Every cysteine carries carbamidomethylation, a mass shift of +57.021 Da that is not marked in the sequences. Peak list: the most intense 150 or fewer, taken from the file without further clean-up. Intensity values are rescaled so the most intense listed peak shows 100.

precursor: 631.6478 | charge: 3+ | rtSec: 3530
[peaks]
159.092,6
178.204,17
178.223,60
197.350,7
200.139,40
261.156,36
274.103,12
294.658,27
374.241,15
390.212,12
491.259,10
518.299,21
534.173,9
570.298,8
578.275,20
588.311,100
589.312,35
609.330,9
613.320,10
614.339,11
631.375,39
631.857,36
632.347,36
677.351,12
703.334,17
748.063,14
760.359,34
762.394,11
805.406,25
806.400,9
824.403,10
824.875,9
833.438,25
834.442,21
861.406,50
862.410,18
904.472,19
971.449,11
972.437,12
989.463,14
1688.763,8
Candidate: NIK(+114.04)GFMVQTGDPTGTGR, 99%
Chemical formula: C79H129N25O27S
Calculated monoisotopic mass: 1891.9210 Da
Bond coverage: 8 of 16
From protein: Peptidyl-prolyl cis-trans isomerase-like 3 (PPIL3, Q9H2H8)
Location: 45-61
Protein's organism: Homo sapiens
Matched peaks: 200.139 -> a2 | 274.103 -> internal-TGD | 294.658 -> y6 2+ | 390.212 -> y4 | 491.259 -> y5 | 570.298 -> y6-H2O | 578.275 -> internal-K(+114.04)GFM | 588.311 -> y6 | 589.312 -> y6 M+1 | 703.334 -> y7 | 760.359 -> y8 | 805.406 -> b6 | 824.403 -> y15-H2O 2+ | 861.406 -> y9 | 862.410 -> y9 M+1 | 904.472 -> b7 | 971.449 -> y10-H2O | 972.437 -> y10-NH3 | 989.463 -> y10

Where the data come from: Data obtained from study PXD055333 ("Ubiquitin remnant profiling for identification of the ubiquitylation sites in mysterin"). Sample species: Homo sapiens. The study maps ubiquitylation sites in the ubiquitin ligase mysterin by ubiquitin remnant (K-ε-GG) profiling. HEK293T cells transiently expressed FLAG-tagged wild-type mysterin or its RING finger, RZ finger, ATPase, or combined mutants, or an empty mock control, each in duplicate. The sample: strain: HEK293T; material: cells; genotype: mysterin RING finger mutant (H4014N) overexpression; extract: K-ε-GG ubiquitin remnant peptide enrichment. Enzyme used for proteolysis: trypsin. Acquisition: HCD on Orbitrap Fusion Lumos.